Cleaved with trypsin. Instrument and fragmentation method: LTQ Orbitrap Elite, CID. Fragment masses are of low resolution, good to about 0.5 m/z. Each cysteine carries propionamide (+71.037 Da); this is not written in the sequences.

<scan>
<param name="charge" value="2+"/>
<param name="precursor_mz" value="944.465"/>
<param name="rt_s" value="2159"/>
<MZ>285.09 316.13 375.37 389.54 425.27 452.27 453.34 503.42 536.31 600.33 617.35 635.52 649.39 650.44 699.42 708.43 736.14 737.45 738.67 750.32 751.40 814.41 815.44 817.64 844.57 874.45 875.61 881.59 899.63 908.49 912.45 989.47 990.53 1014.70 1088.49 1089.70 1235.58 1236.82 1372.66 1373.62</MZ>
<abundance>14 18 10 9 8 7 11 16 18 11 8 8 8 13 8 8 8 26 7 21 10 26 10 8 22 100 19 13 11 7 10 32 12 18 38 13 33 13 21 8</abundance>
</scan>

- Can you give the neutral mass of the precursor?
  In daltons, 1886.915, from (m/z − 1.00728) × 2.

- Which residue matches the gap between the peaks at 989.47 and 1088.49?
  The residue matching the gap of 99.02 is valine (V), residue mass 99.07.

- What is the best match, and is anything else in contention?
  TVPAM[Oxidation]HFVDHSFQVTR
Estimated confidence: high

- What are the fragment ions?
  375.37: y3 +VTR
503.42: y4 +Q
650.44: y5 +F
737.45: y6 +S
874.45: y7 +H
989.47: y8 +D
1088.49: y9 +V
1235.58: y10 +F
1372.66: y11 +H
844.57: y14++ +PAM[Oxidation]
899.63: b8
1014.70: b9 +D
635.52: b6-H2O
881.59: b8-H2O
875.61: y7 isotope
990.53: y8 isotope
1373.62: y11 isotope

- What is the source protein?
  Zona pellucida-binding protein 2 (Zpbp2, Q6X786), residues 258 to 273.

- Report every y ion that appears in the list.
  y3, y4, y5, y6, y7, y8, y9, y10, y11 and y14.

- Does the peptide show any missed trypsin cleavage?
  There are none.